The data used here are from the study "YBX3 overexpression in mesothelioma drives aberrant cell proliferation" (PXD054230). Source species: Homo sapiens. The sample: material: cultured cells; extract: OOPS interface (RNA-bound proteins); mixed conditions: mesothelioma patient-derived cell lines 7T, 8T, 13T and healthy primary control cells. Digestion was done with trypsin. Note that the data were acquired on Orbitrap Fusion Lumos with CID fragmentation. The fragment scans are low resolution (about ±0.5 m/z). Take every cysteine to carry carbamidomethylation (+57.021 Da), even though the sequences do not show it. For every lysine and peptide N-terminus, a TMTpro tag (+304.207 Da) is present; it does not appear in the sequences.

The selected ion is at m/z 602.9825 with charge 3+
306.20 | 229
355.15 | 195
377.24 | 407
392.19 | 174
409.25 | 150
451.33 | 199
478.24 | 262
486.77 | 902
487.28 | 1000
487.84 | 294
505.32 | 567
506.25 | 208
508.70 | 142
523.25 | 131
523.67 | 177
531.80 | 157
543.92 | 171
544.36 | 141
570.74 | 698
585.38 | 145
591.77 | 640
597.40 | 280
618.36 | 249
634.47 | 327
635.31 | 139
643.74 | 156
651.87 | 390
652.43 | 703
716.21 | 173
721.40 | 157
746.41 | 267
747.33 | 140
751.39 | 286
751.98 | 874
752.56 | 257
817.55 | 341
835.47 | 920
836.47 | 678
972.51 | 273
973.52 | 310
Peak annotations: 306.20 [y2+], 377.24 [y3+], 618.36 [y5+], 746.41 [y6+], 972.51 [y8+], 486.77 [y8++], 543.92 [y9++], 392.19 [b1+], 634.47 [b3+], 721.40 [b4+], 835.47 [b5+], 716.21 [b10++], 751.39 [b11++], 505.32 [b2+ or y4+], 651.87 [y11++ or b9++], 635.31 [b3+ iso1], 747.33 [y6+ iso1]
Rank 1: SLESNPEQLQAMR (0.99)
Chemical formula: C69[13C]7H128N20[15N]2O26S; Theoretical neutral mass: 1805.9266 Da; Mass error: -0.5 ppm; Intensity explained: 41%; Backbone bonds with an ion: 8 of 12; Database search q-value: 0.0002; Source protein: Helicase MOV-10 (MOV10, Q9HCE1); Species: Homo sapiens